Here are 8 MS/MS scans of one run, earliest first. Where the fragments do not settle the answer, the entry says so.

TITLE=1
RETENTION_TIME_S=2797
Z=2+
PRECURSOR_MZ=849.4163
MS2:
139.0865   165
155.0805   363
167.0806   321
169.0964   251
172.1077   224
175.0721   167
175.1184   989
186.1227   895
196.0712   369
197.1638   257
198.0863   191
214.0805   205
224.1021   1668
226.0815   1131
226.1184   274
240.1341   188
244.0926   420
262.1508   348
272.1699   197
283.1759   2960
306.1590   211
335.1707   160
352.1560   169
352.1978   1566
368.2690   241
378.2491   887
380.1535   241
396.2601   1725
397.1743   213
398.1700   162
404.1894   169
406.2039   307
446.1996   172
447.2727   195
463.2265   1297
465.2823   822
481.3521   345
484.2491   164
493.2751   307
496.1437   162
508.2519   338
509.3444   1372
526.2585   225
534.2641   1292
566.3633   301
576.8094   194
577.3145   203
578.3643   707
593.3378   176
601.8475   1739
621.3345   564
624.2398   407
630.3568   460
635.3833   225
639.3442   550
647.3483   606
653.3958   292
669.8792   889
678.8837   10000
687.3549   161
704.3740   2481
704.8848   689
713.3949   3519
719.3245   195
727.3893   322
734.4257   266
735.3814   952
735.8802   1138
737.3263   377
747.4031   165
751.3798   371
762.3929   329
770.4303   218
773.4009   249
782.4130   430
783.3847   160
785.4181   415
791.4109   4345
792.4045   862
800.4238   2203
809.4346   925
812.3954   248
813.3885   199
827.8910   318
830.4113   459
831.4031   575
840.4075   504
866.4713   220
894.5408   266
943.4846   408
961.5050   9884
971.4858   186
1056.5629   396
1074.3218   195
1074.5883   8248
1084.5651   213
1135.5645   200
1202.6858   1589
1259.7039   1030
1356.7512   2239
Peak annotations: 175.1184 y1 +R, 262.1508 y2 +S, 406.2039 y4 +GS, 463.2265 y5 +G, 534.2641 y6 +A, 647.3483 y7 +L, 704.3740 y8 +G, 961.5050 y11 +LGS, 1074.5883 y12 +L, 1202.6858 y13 +K, 601.8475 y13++, 1259.7039 y14 +G, 630.3568 y14++, 1356.7512 y15 +P, 678.8837 y15++, 175.0721 b2 +SS, 496.1437 b5 +S[Phospho]PG, 624.2398 b6 +K, 737.3263 b7 +L, 446.1996 y5-NH3, 830.4113 y10-H2O, 831.4031 y10-NH3, 593.3378 y13-NH3++, 669.8792 y15-H2O++, 713.3949 y16-H3PO4++, 244.0926 b3-H3PO4, 398.1700 b5-H3PO4, 526.2585 b6-H3PO4, 639.3442 b7-H3PO4, 800.4238 precursor-H3PO4++, 840.4075 precursor-H2O++, 155.0805 PG internal, 186.1227 GK internal, 283.1759 PGK internal, 396.2601 PGKL internal, 509.3444 PGKLL internal, 566.3633 PGKLLG internal
Best candidate: SSS[Phospho]PGKLLGSGLAGGSSR
Reliability: very high
PTMs: phosphorylation on S3; Error: +2.1 ppm; Intensity explained: 68%; Bonds covered: 13 of 17

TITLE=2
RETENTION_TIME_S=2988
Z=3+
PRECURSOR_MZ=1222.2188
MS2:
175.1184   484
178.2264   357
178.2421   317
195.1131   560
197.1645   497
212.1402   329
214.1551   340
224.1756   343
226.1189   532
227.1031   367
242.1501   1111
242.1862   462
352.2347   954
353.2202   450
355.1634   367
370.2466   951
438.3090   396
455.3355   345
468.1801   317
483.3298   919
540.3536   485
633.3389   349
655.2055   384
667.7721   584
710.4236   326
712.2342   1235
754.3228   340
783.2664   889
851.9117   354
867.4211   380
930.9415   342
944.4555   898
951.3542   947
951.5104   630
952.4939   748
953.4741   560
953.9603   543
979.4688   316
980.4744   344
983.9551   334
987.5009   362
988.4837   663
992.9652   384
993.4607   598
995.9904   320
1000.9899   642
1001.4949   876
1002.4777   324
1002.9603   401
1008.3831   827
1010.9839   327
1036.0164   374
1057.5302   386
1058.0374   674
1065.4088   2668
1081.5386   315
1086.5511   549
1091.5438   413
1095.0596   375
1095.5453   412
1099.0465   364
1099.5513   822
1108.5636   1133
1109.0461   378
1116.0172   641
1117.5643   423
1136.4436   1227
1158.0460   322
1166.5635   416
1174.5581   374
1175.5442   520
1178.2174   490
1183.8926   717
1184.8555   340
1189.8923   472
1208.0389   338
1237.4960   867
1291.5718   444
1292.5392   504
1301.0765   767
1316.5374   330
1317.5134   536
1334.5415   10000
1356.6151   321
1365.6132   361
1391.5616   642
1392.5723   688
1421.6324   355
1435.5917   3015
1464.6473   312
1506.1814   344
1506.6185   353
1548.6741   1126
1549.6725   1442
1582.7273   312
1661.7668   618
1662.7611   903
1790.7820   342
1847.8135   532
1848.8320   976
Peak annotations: 175.1184 y1 +R, 655.2055 y4 +C[Carbamidomethyl]C[Carbamidomethyl]C[Carbamidomethyl], 712.2342 y5 +G, 783.2664 y6 +A, 951.3542 y8 +PA, 1008.3831 y9 +G, 1065.4088 y10 +G, 1136.4436 y11 +A, 1237.4960 y12 +T, 1334.5415 y13 +P, 667.7721 y13++, 1435.5917 y14 +T, 1548.6741 y15 +L, 1661.7668 y16 +L, 1790.7820 y17 +E, 1847.8135 y18 +G, 1208.0389 y24++, 242.1862 b2 +KL, 370.2466 b3 +Q, 483.3298 b4 +L, 540.3536 b5 +G, 1316.5374 y13-H2O, 1317.5134 y13-NH3, 983.9551 y19-H2O++, 1291.5718 y26-H2O++, 224.1756 b2-H2O, 352.2347 b3-H2O, 353.2202 b3-NH3, 710.4236 b7-H3PO4, 1662.7611 b16-H2O, 953.4741 b19-H3PO4++, 455.3355 a4, 214.1551 LQ-CO internal, 226.1189 GPA internal, 242.1501 LQ internal, 1549.6725 y15 13C, 1848.8320 y18 13C
Best candidate: KLQLGTS[Phospho]QEGQGQTGSHGELLTPTAGGPAAGC[Carbamidomethyl]C[Carbamidomethyl]C[Carbamidomethyl]R
Reliability: very low
Next best: KLQLGTSQEGQGQTGS[Phospho]HGELLTPTAGGPAAGC[Carbamidomethyl]C[Carbamidomethyl]C[Carbamidomethyl]R - very low; KLQLGTSQEGQGQT[Phospho]GSHGELLTPTAGGPAAGC[Carbamidomethyl]C[Carbamidomethyl]C[Carbamidomethyl]R - very low; KLQLGT[Phospho]SQEGQGQTGSHGELLTPTAGGPAAGC[Carbamidomethyl]C[Carbamidomethyl]C[Carbamidomethyl]R - very low

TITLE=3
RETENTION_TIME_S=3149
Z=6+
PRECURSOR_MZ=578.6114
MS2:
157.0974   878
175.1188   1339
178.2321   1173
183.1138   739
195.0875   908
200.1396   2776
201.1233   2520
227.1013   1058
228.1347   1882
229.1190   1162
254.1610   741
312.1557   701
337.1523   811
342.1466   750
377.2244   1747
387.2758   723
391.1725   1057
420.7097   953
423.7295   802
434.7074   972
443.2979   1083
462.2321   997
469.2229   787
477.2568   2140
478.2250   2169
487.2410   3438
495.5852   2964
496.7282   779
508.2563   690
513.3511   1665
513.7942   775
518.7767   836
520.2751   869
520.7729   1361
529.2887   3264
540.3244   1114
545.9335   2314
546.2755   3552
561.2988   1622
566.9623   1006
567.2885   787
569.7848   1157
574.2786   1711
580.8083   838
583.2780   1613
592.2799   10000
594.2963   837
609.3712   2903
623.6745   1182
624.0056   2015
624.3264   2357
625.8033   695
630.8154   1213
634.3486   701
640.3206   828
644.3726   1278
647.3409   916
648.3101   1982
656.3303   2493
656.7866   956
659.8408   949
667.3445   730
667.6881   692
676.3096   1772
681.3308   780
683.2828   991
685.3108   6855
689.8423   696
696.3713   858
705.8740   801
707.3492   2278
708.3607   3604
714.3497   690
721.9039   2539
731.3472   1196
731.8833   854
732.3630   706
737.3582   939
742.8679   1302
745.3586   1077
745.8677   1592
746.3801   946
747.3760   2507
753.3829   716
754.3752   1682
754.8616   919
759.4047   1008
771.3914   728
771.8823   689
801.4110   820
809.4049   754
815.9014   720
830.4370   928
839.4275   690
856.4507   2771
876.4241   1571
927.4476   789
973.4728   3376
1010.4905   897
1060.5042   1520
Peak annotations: 443.2979 y4, 707.3492 y6 +PS[Phospho], 594.2963 y10++, 737.3582 y13++ +NTA, 656.3303 y18+++, 254.1610 b2 +RP, 731.3472 b6, 434.7074 b7++ +H, 478.2250 b8++ +S, 592.2799 b10++ +LD, 685.3108 b12++ +EG, 609.3712 y6-H3PO4, 731.8833 y14-H3PO4++, 469.2229 b8-H2O++, 583.2780 b10-H2O++, 676.3096 b12-H2O++
Best candidate: RPFTNDHSLDEGMGLVHSNTATEHIPS[Phospho]PAKK
Reliability: high
PTMs: phosphorylation on S27; Error: +3.2 ppm; Intensity explained: 25%; Bonds covered: 11 of 30

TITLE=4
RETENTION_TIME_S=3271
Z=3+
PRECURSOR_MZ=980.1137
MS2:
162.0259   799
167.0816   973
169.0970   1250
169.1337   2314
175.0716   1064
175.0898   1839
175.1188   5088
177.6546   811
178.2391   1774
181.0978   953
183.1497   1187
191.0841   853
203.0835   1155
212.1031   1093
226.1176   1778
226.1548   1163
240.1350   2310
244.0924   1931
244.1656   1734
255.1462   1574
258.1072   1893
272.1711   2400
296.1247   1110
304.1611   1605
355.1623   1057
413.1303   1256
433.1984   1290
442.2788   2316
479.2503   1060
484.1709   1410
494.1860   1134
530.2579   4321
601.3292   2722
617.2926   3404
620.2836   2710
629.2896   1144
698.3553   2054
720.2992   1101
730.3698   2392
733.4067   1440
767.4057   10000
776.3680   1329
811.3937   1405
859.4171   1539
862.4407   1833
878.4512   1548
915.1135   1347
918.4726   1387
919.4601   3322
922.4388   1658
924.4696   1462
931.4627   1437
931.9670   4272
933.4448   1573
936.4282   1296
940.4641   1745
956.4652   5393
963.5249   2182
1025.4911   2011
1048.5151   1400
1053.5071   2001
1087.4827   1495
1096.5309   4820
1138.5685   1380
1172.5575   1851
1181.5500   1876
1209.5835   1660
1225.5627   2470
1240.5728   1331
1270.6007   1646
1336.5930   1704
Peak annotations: 175.1188 y1 +R, 304.1611 y2 +E, 433.1984 y3 +E, 530.2579 y4 +P, 617.2926 y5 +S, 730.3698 y6 +L, 859.4171 y7 +E, 956.4652 y8 +P, 1087.4827 b11, 1025.4911 y9-H3PO4, 1096.5309 y10-H3PO4, 1225.5627 y11-H3PO4, 629.2896 b13-H2O++, 226.1176 AGP internal, 258.1072 EAG internal, 355.1623 EAGP internal
Best candidate: TSEAGPDKETASTLVQEAS[Phospho]PELSPEER
Reliability: high
PTMs: phosphorylation on S19; Error: +2.2 ppm; Intensity explained: 30%; Bonds covered: 9 of 26

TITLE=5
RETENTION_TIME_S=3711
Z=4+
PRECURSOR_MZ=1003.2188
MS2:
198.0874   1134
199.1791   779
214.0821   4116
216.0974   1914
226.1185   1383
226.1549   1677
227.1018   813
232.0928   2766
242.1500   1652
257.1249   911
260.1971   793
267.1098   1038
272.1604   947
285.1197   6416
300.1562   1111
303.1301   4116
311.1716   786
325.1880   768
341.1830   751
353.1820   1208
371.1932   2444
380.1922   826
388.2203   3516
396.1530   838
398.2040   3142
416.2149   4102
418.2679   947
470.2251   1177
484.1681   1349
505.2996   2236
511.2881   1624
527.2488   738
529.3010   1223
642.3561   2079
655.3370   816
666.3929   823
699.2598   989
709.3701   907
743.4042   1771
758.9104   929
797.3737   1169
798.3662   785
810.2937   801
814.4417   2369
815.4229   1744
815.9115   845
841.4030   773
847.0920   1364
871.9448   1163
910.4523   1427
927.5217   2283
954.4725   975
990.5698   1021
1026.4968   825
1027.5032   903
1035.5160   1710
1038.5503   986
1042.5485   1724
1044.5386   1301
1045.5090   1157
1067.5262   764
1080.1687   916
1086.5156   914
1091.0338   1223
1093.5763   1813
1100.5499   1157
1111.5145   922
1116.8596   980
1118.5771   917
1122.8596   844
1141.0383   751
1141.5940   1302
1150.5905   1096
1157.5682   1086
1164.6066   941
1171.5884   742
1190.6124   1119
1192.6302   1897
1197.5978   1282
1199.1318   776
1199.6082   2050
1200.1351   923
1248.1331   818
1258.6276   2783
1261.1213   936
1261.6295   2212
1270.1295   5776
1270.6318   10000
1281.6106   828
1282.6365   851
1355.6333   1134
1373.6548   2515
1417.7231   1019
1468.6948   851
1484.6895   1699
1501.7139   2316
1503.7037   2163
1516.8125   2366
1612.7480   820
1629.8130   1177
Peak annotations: 260.1971 y2 +LK, 418.2679 y4 +SA, 505.2996 y5 +S, 642.3561 y6 +H, 743.4042 y7 +T, 814.4417 y8 +A, 927.5217 y9 +L, 1042.5485 y10 +D, 1171.5884 y11 +E, 1258.6276 y12 +S, 1373.6548 y13 +D, 1501.7139 y14 +Q, 1629.8130 y15 +K, 815.4229 y15++, 871.9448 y16++ +L, 1035.5160 y19++ +PTE, 1157.5682 y21++ +DE, 1270.1295 y23++ +PK, 847.0920 y23+++, 232.0928 b3 +SGS, 303.1301 b4 +A, 416.2149 b5 +L, 529.3010 b6 +L, 1355.6333 y13-H2O, 1484.6895 y14-NH3, 1091.0338 y20-H2O++, 1261.1213 y23-H2O++, 1261.6295 y23-NH3++, 214.0821 b3-H2O, 285.1197 b4-H2O, 398.2040 b5-H2O, 511.2881 b6-H2O, 388.2203 a5, 198.0874 QS-H2O internal, 216.0974 QS internal, 226.1549 PK internal, 227.1018 EP internal, 242.1500 LQ internal, 272.1604 SAL internal, 300.1562 DLA internal, 341.1830 DPK internal, 470.2251 EDPK internal, 1270.6318 y23++ 13C
Best candidate: SGSALLQS[Phospho]QSSTEDPKDEPTELKQDSEDLATHSSALK
Reliability: very low
Next best: SGSALLQSQS[Phospho]STEDPKDEPTELKQDSEDLATHSSALK - very low; SGSALLQSQSS[Phospho]TEDPKDEPTELKQDSEDLATHSSALK - very low; SGSALLQSQSST[Phospho]EDPKDEPTELKQDSEDLATHSSALK - very low

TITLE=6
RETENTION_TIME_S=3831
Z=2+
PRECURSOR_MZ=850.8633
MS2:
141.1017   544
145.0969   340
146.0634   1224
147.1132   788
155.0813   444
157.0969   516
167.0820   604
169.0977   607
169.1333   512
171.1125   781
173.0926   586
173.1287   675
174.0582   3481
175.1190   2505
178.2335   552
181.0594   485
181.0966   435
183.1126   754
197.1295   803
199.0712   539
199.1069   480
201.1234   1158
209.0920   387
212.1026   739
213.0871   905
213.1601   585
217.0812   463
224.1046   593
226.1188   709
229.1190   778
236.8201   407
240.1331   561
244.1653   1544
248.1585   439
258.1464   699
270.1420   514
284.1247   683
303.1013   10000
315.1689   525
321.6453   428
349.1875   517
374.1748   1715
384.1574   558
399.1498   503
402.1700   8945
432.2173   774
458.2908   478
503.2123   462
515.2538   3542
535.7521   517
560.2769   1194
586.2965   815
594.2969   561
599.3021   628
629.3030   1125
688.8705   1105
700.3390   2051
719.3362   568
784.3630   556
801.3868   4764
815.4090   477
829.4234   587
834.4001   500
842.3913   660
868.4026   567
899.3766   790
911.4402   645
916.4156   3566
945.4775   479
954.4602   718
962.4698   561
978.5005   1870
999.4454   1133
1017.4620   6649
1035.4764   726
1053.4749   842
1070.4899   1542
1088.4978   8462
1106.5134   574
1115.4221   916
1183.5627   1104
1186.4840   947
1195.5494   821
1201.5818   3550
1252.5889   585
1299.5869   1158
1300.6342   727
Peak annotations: 175.1190 y1 +R, 432.2173 y3 +QE, 560.2769 y4 +Q, 899.3766 y7 +TAS[Phospho], 1115.4221 y9 +TD, 1186.4840 y10 +A, 174.0582 b1 +[Acetyl]-M, 303.1013 b2 +E, 402.1700 b3 +V, 515.2538 b4 +L, 586.2965 b5 +A, 629.3030 y5-H3PO4, 700.3390 y6-H3PO4, 801.3868 y7-H3PO4, 916.4156 y8-H3PO4, 1017.4620 y9-H3PO4, 1088.4978 y10-H3PO4, 1201.5818 y11-H3PO4, 1300.6342 y12-H3PO4, 384.1574 b3-H2O, 784.3630 b7-H2O, 1299.5869 b12-H3PO4, 146.0634 a1, 374.1748 a3, 145.0969 AT-CO internal, 155.0813 AT-H2O internal, 173.0926 AT internal, 199.0712 TD-H2O internal, 201.1234 EV-CO internal, 213.1601 VL internal, 217.0812 TD internal, 229.1190 EV internal
Best candidate: [Acetyl]-MEVLATDTAS[Phospho]QQER
Reliability: very high
PTMs: acetylation on the N-terminus and phosphorylation on S10; Error: -0.2 ppm; Intensity explained: 67%; Bonds covered: 9 of 13

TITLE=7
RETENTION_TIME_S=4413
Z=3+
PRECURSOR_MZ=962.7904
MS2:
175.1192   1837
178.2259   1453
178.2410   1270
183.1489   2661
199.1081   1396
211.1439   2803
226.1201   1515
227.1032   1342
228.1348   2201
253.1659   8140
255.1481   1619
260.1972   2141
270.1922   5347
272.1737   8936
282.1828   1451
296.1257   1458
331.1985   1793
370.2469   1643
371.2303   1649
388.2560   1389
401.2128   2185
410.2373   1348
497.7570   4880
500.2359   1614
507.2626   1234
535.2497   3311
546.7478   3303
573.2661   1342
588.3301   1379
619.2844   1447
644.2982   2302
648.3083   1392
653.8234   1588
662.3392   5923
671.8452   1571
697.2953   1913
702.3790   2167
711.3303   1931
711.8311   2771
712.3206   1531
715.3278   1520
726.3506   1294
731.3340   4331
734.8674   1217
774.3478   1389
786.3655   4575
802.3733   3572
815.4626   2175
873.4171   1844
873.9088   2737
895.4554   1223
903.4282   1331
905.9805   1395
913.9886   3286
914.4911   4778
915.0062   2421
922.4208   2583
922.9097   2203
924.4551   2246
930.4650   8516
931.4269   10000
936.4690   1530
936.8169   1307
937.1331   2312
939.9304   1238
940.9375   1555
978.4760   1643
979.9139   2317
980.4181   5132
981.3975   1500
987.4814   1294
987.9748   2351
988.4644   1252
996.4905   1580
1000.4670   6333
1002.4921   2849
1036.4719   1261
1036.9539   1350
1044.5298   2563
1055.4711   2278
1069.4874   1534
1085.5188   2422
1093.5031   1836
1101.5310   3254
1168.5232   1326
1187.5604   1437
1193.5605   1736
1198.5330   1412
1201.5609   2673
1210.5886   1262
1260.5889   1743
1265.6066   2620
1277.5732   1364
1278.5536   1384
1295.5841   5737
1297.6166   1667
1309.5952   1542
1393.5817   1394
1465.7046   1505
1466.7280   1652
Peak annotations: 260.1972 y2 +LK, 388.2560 y3 +Q, 588.3301 y5 +AE, 702.3790 y6 +N, 815.4626 y7 +L, 1465.7046 y13, 270.1922 b2 +LR, 546.7478 b9++, 653.8234 b11++ +LT, 711.3303 b12++ +D, 979.9139 b17++, 1036.4719 b18++ +I, 370.2469 y3-H2O, 371.2303 y3-NH3, 253.1659 b2-NH3, 175.1192 b3-H2O++, 497.7570 b9-H3PO4++, 1187.5604 b10-H2O, 662.3392 b12-H3PO4++, 731.3340 b13-NH3++, 774.3478 b14-H2O++, 873.4171 b16-H3PO4++, 987.4814 b18-H3PO4++, 711.8311 b12++ 13C, 980.4181 b17++ 13C, 987.9748 b18-H3PO4++ 13C
Best candidate: LRPS[Phospho]RSAEDLTDGSYDDILNAEQLK
Reliability: low
Next best: LRPSRS[Phospho]AEDLTDGSYDDILNAEQLK - low

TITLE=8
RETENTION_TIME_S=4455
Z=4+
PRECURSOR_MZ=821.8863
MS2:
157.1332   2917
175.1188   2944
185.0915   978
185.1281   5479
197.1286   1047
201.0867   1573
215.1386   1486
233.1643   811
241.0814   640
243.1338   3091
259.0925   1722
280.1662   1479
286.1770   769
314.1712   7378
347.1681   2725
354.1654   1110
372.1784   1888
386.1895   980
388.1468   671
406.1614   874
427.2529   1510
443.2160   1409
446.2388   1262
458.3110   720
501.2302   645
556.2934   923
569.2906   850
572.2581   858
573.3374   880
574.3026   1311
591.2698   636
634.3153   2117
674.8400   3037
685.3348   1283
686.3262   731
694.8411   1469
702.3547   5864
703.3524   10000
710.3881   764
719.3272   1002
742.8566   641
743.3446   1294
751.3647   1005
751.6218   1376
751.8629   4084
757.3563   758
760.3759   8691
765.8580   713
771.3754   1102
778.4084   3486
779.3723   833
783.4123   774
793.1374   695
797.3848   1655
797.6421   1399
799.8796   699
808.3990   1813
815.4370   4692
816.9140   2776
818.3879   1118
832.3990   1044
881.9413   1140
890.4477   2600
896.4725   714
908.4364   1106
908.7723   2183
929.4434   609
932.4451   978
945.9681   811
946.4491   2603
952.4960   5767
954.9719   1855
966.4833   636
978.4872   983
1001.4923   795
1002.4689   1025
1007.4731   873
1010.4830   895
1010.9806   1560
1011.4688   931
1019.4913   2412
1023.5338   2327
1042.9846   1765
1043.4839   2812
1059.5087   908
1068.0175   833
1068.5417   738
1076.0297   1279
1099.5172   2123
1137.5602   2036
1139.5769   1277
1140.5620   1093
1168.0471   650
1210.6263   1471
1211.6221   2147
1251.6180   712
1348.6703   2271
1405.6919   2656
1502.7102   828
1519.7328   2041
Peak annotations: 175.1188 y1 +R, 634.3153 y6, 771.3754 y7 +H, 386.1895 y7++, 1068.5417 y10 +PSL, 1139.5769 y11 +A, 1007.4731 y20++, 1042.9846 y21++ +A, 1099.5172 y22++ +L, 1168.0471 y23++ +H, 908.4364 y27+++, 978.4872 y29+++ +PI, 185.0915 b2 +SP, 797.3848 precursor-H3PO4++++, 797.6421 precursor-H3PO4++++ 13C, 908.7723 y27+++ 13C, 1043.4839 y21++ 13C
Best candidate: SPS[Phospho]PISTLSHLAGSAGRTDDDAPSLHSETAAR
Reliability: very low
Next best: SPSPISTLS[Phospho]HLAGSAGRTDDDAPSLHSETAAR - very low; SPSPIST[Phospho]LSHLAGSAGRTDDDAPSLHSETAAR - very low; SPSPIS[Phospho]TLSHLAGSAGRTDDDAPSLHSETAAR - very low

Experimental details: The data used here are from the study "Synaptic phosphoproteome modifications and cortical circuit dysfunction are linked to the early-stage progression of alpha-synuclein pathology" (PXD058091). Source organism: Mus musculus. Conditions of this sample: strain: C57; material: sensorimotor cortex homogenate; treatment: monomeric alpha-synuclein (control); time: 3 months post-injection; extract: phosphopeptide enrichment (PolyMAC). Digestion protease: trypsin. Which instrument and fragmentation? Orbitrap Fusion Lumos and HCD.